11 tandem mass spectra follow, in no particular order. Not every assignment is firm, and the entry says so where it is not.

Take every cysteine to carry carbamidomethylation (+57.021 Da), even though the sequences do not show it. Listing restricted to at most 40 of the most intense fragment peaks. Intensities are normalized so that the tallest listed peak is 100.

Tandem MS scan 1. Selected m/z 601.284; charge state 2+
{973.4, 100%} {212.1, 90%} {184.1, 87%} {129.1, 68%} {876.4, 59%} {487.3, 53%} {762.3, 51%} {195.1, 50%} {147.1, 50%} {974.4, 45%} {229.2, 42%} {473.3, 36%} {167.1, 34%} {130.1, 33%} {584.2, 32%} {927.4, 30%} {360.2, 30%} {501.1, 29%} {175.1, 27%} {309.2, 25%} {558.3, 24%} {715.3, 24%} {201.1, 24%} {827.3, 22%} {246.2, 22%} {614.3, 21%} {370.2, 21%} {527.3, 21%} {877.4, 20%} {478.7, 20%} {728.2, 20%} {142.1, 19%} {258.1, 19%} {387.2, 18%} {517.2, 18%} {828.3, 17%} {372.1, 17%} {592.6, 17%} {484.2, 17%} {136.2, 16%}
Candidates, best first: {"NNPNCELNVK": "99%"}
Monoisotopic mass: 1200.5557 Da
Matched intensity: 53%
Order taken from the database: C5-E6
Peak assignments:
m/z 129.1: y1-18
m/z 147.1: y1
m/z 201.1: a2
m/z 212.1: b2-17
m/z 229.2: b2
m/z 246.2: y2
m/z 309.2: b3-17
m/z 360.2: y3
m/z 473.3: y4
m/z 487.3: y8^2
m/z 592.6: p-18^2
m/z 762.3: y6
m/z 876.4: y7
m/z 877.4: y7 isotope
m/z 973.4: y8
m/z 974.4: y8 isotope

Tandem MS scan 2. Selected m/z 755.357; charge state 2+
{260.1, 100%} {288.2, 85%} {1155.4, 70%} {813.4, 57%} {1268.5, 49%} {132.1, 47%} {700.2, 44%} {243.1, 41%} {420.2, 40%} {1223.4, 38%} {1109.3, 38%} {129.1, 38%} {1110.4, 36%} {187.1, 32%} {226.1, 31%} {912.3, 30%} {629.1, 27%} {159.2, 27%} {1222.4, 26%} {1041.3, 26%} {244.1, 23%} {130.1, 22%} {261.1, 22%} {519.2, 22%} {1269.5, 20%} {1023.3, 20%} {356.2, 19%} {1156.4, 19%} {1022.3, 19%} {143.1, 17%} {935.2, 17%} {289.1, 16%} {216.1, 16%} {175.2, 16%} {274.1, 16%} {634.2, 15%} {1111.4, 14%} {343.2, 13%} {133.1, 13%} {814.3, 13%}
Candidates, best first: {"TWLSSWDDVCIK": "99%"}
Monoisotopic mass: 1508.6970 Da
Matched intensity: 35%
Order taken from the database: T1-W2, W6-D7, C10-K12
Peak assignments:
m/z 129.1: y1-18
m/z 159.2: imm W
m/z 260.1: y2 or a2
m/z 288.2: b2
m/z 420.2: y3
m/z 519.2: y4
m/z 634.2: y5
m/z 935.2: y7
m/z 1022.3: y8
m/z 1109.3: y9
m/z 1222.4: y10

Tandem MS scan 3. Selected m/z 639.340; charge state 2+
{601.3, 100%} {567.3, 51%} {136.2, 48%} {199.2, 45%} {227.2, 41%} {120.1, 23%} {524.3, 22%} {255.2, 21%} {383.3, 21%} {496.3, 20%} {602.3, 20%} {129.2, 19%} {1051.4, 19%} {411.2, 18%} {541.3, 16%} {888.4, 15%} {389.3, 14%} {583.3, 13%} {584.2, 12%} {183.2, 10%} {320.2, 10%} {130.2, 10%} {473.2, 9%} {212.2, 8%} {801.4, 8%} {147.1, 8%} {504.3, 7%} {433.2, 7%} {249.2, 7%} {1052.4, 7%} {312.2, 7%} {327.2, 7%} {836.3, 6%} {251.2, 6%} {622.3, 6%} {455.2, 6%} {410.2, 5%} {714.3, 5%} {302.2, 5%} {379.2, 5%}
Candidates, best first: {"ILYSSIPN[Deamidated]NQK": "80%", "ILYSSIPNNQ[Deamidated]K": "15%"}
The site of the modification is ambiguous.
Peak assignments, assuming the first:
m/z 136.2: imm Y
m/z 147.1: y1
m/z 199.2: a2
m/z 227.2: b2
m/z 389.3: y3
m/z 504.3: y4
m/z 583.3: y5-18 or y10^2
m/z 601.3: y5
m/z 602.3: y5 isotope
m/z 714.3: y6
m/z 801.4: y7
m/z 888.4: y8
m/z 1051.4: y9
m/z 1052.4: y9 isotope

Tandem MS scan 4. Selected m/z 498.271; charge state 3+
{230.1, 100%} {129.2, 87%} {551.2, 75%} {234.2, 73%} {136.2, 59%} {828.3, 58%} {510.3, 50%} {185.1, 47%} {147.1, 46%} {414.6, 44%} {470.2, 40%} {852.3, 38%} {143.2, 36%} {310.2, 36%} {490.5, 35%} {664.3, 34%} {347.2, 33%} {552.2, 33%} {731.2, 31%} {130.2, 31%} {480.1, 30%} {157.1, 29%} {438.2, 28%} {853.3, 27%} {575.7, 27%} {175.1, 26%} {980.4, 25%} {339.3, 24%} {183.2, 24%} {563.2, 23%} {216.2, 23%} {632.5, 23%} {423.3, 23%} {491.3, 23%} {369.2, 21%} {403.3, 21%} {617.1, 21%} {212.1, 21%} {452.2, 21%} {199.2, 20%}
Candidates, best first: {"NN[Deamidated]IGIKDNIYISK": "60%", "N[Deamidated]NIGIKDNIYISK": "40%"}
The site of the modification is ambiguous.
Peak assignments, assuming the first:
m/z 136.2: imm Y
m/z 147.1: y1
m/z 212.1: b2-18
m/z 216.2: y2-18
m/z 230.1: b2
m/z 234.2: y2
m/z 347.2: y3
m/z 369.2: y6^2
m/z 490.5: y8^2
m/z 510.3: y4
m/z 575.7: y10^2
m/z 632.5: y11^2
m/z 980.4: y8

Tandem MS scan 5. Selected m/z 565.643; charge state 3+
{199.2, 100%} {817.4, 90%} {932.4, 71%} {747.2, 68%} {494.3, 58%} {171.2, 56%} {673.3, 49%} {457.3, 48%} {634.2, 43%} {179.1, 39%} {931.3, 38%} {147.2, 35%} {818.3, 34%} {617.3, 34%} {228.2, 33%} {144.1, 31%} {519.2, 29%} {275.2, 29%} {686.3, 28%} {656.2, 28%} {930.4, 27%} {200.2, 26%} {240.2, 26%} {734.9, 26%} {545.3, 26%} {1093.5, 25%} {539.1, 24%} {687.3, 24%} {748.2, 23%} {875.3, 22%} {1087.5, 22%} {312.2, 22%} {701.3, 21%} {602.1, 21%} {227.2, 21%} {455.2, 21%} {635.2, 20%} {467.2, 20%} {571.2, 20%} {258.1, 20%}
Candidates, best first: {"LINNM[Oxidation]YISINVEKK": "99%"}
Monoisotopic mass: 1693.9073 Da
Matched intensity: 46%
Order taken from the database: S8-I9, N10-E12
Peak assignments:
m/z 147.2: y1
m/z 171.2: b3^2
m/z 199.2: a2
m/z 227.2: b2
m/z 228.2: b4^2
m/z 258.1: y2-17
m/z 275.2: y2
m/z 455.2: b4
m/z 602.1: b5
m/z 617.3: y5
m/z 734.9: y12^2
m/z 747.2: b6-18
m/z 817.4: y7
m/z 818.3: y7 isotope
m/z 930.4: y8
m/z 1093.5: y9

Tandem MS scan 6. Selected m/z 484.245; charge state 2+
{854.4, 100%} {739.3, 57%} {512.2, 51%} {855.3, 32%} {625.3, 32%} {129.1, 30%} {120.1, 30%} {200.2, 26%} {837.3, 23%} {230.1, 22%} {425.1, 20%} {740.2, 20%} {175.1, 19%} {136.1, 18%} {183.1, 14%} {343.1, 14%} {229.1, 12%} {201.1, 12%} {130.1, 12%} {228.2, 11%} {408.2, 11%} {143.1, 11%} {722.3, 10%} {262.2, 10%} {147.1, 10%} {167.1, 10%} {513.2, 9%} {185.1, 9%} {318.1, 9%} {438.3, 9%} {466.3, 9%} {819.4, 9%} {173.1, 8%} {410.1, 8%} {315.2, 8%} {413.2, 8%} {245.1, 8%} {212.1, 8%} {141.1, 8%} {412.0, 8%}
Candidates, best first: {"IN[Deamidated]NLSYSR": "98%"}
Monoisotopic mass: 966.4771 Da
Matched intensity: 63%
Order taken from the database: none
Peak assignments:
m/z 136.1: imm Y
m/z 175.1: y1
m/z 212.1: b2-17
m/z 229.1: b2
m/z 245.1: y2-17
m/z 262.2: y2
m/z 315.2: a3
m/z 343.1: b3
m/z 408.2: y3-17
m/z 425.1: y3
m/z 512.2: y4
m/z 513.2: y4 isotope
m/z 625.3: y5
m/z 722.3: y6-17
m/z 739.3: y6
m/z 740.2: y6 isotope
m/z 837.3: y7-17
m/z 854.4: y7
m/z 855.3: y7 isotope

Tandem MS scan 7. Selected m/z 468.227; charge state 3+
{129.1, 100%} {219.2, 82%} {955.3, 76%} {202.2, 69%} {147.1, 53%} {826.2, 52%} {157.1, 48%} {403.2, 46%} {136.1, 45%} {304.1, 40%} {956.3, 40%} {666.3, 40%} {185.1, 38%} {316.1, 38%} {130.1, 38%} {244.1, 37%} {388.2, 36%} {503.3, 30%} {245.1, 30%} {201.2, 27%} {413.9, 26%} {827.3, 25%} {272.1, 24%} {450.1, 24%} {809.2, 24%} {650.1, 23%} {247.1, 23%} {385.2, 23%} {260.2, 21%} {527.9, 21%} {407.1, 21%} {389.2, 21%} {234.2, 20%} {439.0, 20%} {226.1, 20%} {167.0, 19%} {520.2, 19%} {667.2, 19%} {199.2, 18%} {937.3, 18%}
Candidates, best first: {"SNFVECYDKIK": "99%"}
Monoisotopic mass: 1401.6599 Da
Matched intensity: 48%
Order taken from the database: S1-N2
Peak assignments:
m/z 129.1: y1-18
m/z 136.1: imm Y
m/z 147.1: y1
m/z 202.2: b2
m/z 260.2: y2
m/z 388.2: y3
m/z 413.9: y6^2
m/z 503.3: y4
m/z 527.9: y8^2
m/z 666.3: y5
m/z 667.2: y5 isotope
m/z 826.2: y6
m/z 827.3: y6 isotope
m/z 937.3: y7-18
m/z 955.3: y7
m/z 956.3: y7 isotope

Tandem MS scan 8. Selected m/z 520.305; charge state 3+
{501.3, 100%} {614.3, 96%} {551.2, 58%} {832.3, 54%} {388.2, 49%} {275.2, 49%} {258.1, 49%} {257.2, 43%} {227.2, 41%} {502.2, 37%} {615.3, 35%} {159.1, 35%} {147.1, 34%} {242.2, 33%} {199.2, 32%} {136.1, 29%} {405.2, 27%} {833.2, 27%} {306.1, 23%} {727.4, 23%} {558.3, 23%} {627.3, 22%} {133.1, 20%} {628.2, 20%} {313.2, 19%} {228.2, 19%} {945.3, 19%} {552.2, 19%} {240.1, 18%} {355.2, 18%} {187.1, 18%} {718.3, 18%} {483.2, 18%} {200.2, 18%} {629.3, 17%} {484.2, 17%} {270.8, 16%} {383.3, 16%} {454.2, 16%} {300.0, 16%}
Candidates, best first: {"KIASTGCNLLLIQK": "99%"}
Monoisotopic mass: 1557.8912 Da
Matched intensity: 53%
Order taken from the database: K1-I2, S4-G6
Peak assignments:
m/z 147.1: y1
m/z 242.2: b2
m/z 258.1: y2-17
m/z 275.2: y2
m/z 313.2: b3
m/z 383.3: b4-17
m/z 388.2: y3
m/z 483.2: b5-18 or y4-18
m/z 501.3: y4 or b5
m/z 558.3: b6
m/z 614.3: y5
m/z 615.3: y5 isotope
m/z 718.3: b7
m/z 727.4: y6
m/z 832.3: b8
m/z 833.2: b8 isotope
m/z 945.3: b9

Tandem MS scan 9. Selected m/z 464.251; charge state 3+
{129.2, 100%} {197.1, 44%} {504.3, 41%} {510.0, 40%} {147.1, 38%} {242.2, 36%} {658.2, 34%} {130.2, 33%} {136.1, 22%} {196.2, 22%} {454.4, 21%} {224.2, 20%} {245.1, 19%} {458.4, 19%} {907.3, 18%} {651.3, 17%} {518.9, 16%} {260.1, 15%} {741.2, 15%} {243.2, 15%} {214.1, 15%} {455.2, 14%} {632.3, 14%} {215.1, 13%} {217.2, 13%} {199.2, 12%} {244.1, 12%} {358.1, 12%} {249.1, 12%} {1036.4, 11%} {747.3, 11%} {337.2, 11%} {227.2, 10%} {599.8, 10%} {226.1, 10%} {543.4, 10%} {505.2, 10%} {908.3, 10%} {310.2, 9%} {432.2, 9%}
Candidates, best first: {"QLIECDKPFLK": "99%"}
Monoisotopic mass: 1389.7326 Da
Matched intensity: 57%
Order taken from the database: Q1-I3, P8-F9
Peak assignments:
m/z 129.2: y1-18
m/z 147.1: y1
m/z 214.1: a2
m/z 224.2: b2-18
m/z 242.2: b2 or y2-18
m/z 260.1: y2
m/z 337.2: b3-18
m/z 454.4: y7^2
m/z 458.4: p-18^3
m/z 504.3: y4
m/z 505.2: y4 isotope
m/z 510.0: y8-18^2
m/z 518.9: y8^2
m/z 632.3: y5
m/z 741.2: b6-18
m/z 747.3: y6
m/z 907.3: y7
m/z 908.3: y7 isotope
m/z 1036.4: y8

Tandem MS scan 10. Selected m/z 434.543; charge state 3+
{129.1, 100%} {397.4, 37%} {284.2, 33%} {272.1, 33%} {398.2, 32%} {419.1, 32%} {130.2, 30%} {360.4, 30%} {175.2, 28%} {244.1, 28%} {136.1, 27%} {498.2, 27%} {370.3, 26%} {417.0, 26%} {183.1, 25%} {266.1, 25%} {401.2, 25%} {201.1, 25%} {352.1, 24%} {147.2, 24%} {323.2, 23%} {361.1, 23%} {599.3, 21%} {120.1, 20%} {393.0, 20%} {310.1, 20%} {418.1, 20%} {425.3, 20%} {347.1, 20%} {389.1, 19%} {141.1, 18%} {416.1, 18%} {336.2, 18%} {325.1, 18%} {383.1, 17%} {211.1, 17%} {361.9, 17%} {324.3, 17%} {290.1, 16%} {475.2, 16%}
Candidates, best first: {"ECEVNATTLHK": "99%"}
Monoisotopic mass: 1300.6082 Da
Matched intensity: 39%
Order taken from the database: E1-C2, N5-A6
Peak assignments:
m/z 129.1: y1-18
m/z 147.2: y1
m/z 272.1: b2-18
m/z 284.2: y2
m/z 290.1: b2
m/z 352.1: b6^2
m/z 393.0: y7^2
m/z 397.4: y3
m/z 401.2: b3-18
m/z 419.1: b3
m/z 498.2: y4
m/z 599.3: y5

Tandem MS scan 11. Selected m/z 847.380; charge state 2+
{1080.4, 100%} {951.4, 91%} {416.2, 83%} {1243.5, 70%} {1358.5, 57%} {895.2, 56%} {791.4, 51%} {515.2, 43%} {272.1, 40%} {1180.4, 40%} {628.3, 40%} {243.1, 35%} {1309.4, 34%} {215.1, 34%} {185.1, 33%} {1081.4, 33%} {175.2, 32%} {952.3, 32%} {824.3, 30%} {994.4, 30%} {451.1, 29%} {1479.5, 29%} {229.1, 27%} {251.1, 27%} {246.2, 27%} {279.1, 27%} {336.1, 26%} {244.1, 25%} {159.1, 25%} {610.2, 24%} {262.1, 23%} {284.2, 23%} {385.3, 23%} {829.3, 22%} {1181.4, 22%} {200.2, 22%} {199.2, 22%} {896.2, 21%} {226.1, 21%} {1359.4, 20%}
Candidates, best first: {"DGYDYECYLVGLAR": "99%"}
Monoisotopic mass: 1692.7454 Da
Matched intensity: 53%
Order taken from the database: D1-Y3, G11-L12
Peak assignments:
m/z 175.2: y1
m/z 229.1: y2-17
m/z 246.2: y2
m/z 336.1: b3
m/z 416.2: y4
m/z 451.1: b4
m/z 515.2: y5
m/z 628.3: y6
m/z 791.4: y7
m/z 951.4: y8
m/z 952.3: y8 isotope
m/z 1080.4: y9
m/z 1081.4: y9 isotope
m/z 1243.5: y10
m/z 1358.5: y11
m/z 1359.4: y11 isotope

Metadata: The analysed material came from Plasmodium berghei anka. The fragment scans are low resolution (about ±0.5 m/z).